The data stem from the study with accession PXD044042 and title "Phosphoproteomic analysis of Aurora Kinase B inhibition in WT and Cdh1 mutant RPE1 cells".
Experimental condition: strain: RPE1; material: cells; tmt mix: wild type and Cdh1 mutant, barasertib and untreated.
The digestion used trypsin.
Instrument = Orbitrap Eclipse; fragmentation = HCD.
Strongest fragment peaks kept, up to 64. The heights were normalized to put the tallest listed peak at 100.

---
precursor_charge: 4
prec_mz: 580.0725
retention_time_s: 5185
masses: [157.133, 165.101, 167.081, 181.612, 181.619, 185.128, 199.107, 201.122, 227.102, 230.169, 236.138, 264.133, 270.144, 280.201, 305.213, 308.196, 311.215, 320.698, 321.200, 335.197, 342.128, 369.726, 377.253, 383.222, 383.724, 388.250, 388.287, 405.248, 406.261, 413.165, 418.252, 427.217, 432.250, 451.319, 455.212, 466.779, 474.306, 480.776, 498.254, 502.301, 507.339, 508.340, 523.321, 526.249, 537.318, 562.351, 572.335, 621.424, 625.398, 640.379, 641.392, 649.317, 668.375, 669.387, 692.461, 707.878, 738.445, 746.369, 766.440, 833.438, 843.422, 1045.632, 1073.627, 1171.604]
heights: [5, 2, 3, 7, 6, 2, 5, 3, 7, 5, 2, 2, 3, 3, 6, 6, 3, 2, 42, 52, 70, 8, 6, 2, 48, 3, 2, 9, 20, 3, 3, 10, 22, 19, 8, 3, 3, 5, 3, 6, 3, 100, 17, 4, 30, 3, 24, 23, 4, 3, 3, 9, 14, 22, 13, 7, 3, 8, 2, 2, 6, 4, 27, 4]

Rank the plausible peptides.
[TMTpro]-TPS[Phospho]PPPPIPEDIALGK[TMTpro]
Estimated confidence: confident
Other possibilities: none

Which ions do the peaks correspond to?
508.340  y2
342.128  PED internal
1073.627  b8-H3PO4
572.335  b3-H3PO4
621.424  y3
669.387  b4-H3PO4
406.261  b1
451.319  y1
692.461  y4
405.248  PPPI internal
649.317  PPIPED internal
455.212  IPED internal
502.301  PPPPI internal
305.213  intact tag
308.196  PPI internal
526.249  PEDIA internal
1171.604  b8
311.215  y3++
766.440  b5-H3PO4